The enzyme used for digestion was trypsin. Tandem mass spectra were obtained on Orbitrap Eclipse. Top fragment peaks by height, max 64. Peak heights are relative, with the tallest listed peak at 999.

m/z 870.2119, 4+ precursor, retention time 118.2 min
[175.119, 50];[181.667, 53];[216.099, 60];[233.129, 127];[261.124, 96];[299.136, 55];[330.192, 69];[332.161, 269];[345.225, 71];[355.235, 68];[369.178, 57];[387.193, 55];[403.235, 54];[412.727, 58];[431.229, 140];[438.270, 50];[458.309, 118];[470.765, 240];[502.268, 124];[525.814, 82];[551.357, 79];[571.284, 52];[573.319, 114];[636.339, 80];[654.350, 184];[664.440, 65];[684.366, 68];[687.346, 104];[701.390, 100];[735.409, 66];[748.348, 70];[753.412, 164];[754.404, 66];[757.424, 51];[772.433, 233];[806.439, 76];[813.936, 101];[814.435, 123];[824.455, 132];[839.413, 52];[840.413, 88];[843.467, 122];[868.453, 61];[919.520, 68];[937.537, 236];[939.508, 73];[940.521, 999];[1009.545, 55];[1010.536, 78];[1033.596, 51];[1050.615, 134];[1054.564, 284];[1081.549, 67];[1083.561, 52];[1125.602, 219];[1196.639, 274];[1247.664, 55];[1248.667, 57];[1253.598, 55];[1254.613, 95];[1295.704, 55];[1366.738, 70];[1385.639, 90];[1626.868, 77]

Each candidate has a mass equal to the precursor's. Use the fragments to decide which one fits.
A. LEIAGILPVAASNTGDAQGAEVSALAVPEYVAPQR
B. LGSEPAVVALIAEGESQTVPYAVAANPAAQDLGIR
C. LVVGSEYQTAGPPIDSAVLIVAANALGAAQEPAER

Option B. Ion matches (b and y): 1 for A, 21 for B and 1 for C.

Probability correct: 99%
Identified fragments:
ion	m/z
y1+	175.119
int(SQ)	216.099
int(PY-CO)	233.129
int(PY)	261.124
int(PYA)	332.161
y3+	345.225
b4-H2O+	369.178
b4+	387.193
int(VPYA)	431.229
int(PAVVA)	438.270
y4+	458.309
y9++	470.765
int(PYAVA)	502.268
int(PAVVAL)	551.357
b7-H2O+	636.339
b7+	654.350
y6-NH3+	684.366
y6+	701.390
b8-H2O+	735.409
b8+	753.412
y7+	772.433
b9-H2O+	806.439
y16++	813.936
y16++ M+1	814.435
b9+	824.455
y8+	843.467
b10-H2O+	919.520
b10+	937.537
y9+	940.521
b11+	1050.615
y10+	1054.564
y11+	1125.602
y12+	1196.639
y13+	1295.704
y14+	1366.738
y16+	1626.868